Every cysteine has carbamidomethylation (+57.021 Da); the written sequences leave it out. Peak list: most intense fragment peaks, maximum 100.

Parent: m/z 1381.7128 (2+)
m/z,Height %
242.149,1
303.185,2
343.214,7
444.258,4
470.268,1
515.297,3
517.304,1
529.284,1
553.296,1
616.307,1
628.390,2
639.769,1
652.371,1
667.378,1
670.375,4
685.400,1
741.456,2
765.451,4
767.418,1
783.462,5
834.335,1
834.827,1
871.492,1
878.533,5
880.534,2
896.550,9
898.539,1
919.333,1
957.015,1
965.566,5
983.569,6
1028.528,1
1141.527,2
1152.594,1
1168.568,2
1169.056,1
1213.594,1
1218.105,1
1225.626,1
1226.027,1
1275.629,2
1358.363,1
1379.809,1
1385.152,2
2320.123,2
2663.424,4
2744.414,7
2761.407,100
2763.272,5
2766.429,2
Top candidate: VLTINELISPNLDT(+79.97)ESNSLLATPAR selected as M+1 30%; or VLTINELISPNLDTES(+79.97)NSLLATPAR selected as M+1 25%; or VLTINELISPNLDTESNS(+79.97)LLATPAR selected as M+1 20%
Fragment assignments (first sequence):
- 343.214: y3
- 444.258: y4
- 515.297: y5
- 741.456: y7
- 670.375: b6
- 783.462: b7
- 896.550: b8
- 983.569: b9
- 652.371: b6-H2O
- 765.451: b7-H2O
- 878.533: b8-H2O
- 965.566: b9-H2O
- 2761.407: p

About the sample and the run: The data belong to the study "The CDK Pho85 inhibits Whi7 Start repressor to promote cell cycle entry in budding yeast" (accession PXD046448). In terms of species, the sample is from Saccharomyces cerevisiae. The sample: genotype: wild type. Enzymatic digestion was performed using trypsin.